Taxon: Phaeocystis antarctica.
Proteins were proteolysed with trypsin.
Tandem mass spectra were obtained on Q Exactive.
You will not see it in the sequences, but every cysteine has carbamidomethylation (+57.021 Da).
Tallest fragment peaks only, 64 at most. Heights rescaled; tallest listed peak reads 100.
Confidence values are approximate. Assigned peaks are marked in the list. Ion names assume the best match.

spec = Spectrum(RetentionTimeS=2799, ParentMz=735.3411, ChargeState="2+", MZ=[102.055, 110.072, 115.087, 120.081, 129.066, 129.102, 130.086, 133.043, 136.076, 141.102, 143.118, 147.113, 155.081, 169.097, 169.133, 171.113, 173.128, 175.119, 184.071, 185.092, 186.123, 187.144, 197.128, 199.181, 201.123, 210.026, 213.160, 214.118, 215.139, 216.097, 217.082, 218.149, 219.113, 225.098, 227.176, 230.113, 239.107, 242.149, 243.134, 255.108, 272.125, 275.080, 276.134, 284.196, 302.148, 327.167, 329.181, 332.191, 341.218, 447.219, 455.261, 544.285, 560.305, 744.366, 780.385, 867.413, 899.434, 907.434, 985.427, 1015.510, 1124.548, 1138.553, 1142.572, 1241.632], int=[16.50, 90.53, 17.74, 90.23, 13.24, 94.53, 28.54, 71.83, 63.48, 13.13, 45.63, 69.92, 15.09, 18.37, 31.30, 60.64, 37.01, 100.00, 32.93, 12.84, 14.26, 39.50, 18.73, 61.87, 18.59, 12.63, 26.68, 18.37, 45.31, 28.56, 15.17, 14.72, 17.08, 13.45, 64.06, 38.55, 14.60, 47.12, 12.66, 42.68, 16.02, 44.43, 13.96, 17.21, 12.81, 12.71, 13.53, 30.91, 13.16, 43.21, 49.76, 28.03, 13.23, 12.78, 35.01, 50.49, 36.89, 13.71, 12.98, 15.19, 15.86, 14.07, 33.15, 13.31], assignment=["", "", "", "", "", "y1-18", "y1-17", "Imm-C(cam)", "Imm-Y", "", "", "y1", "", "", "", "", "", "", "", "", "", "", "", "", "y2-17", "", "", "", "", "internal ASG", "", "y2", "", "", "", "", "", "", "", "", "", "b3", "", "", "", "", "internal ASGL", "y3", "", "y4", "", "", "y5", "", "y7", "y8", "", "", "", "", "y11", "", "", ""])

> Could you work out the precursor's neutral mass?
1468.668 Da [(m/z − 1.00728) × 2].

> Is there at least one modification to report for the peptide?
None.

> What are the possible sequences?
GGCASGLSGYIDNAK, secure

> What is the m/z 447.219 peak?
The peak at m/z 447.219 is the ion y4, which here means the last 4 residues (DNAK), charge 1+.

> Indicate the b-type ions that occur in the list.
b3.